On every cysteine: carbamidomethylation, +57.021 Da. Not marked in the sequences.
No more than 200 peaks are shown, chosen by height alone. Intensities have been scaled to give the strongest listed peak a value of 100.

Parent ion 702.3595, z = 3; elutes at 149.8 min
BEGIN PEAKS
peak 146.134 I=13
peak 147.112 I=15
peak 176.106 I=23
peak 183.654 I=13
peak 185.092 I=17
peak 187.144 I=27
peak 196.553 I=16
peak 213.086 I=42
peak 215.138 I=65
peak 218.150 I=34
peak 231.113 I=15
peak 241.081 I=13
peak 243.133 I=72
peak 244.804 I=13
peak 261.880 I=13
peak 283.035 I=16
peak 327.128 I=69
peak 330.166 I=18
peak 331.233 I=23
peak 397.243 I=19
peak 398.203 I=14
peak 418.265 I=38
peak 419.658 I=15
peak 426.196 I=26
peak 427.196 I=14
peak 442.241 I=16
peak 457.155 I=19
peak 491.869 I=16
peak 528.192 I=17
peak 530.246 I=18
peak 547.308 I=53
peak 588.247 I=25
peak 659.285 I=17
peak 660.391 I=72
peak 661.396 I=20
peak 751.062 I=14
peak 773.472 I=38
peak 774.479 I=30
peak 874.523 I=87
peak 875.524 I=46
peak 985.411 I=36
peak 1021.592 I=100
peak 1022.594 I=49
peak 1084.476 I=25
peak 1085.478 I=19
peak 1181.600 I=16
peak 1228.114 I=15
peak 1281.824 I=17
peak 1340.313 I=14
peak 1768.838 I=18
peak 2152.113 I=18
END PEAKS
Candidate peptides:
1. LEETDAPDNVFTILESLAK (99%)
Molecular formula: C93H149N21O34 | Mass error: -0.4 ppm | Explained intensity: 72% | Observed mass: 2104.057 Da
Peak labels:
- 147.112: y1
- 185.092: internal PD-CO
- 213.086: internal PD
- 215.138: a2
- 218.150: y2
- 243.133: b2
- 327.128: internal PDN
- 330.166: internal LES
- 331.233: y3
- 418.265: y4
- 426.196: internal PDNV
- 427.196: internal PDNV isotope
- 547.308: y5
- 588.247: b5
- 659.285: b6
- 660.391: y6
- 661.396: y6 isotope
- 773.472: y7
- 774.479: y7 isotope
- 874.523: y8
- 875.524: y8 isotope
- 985.411: b9
- 1021.592: y9
- 1022.594: y9 isotope
- 1084.476: b10
- 1085.478: b10 isotope

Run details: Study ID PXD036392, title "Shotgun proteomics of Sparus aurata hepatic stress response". Source species: Sparus aurata. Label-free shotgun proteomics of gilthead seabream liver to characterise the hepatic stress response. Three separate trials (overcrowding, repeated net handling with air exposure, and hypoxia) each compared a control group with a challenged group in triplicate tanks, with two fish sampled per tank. Sample details: material: liver; trial: hypoxia; time: 48 h. Digest: trypsin. MS used: Q Exactive.